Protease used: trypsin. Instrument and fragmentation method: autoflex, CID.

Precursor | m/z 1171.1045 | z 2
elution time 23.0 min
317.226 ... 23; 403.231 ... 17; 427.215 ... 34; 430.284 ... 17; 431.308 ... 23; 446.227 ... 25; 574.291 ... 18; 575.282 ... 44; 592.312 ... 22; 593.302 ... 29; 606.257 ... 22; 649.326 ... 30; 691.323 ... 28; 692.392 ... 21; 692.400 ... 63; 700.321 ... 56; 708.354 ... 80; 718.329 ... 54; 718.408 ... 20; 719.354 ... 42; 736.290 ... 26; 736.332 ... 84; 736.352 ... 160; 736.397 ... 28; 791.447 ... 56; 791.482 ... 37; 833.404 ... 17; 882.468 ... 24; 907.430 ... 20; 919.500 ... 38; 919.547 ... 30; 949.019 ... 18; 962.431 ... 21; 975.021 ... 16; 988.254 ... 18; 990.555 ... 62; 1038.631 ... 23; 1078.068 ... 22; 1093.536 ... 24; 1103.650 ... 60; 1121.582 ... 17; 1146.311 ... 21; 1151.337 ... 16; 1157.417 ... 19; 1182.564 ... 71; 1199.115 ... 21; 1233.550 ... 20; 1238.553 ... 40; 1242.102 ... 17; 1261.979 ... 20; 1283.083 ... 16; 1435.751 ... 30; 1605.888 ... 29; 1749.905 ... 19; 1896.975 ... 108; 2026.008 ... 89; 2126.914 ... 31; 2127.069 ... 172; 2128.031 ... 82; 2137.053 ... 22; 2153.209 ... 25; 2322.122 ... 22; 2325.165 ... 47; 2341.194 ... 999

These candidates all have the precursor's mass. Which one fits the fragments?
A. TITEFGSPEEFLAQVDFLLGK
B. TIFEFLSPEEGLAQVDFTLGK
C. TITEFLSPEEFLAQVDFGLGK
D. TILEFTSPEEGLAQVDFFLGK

The answer is A. Matched b and y ions stand at 13 for A, 1 for B, 4 for C and 1 for D.

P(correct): 99%
Matched peaks:
ion	m/z
b4-H2O	427.215
b5-H2O	574.291
b6	649.326
y6	692.400
a7	708.354
b7-H2O	718.329
b7	736.352
y7	791.482
b8	833.404
b9	962.431
y9	990.555
y10	1103.650
b11	1238.553
y16	1749.905
y17	1896.975
y18	2026.008
y19	2127.069
precursor	2341.194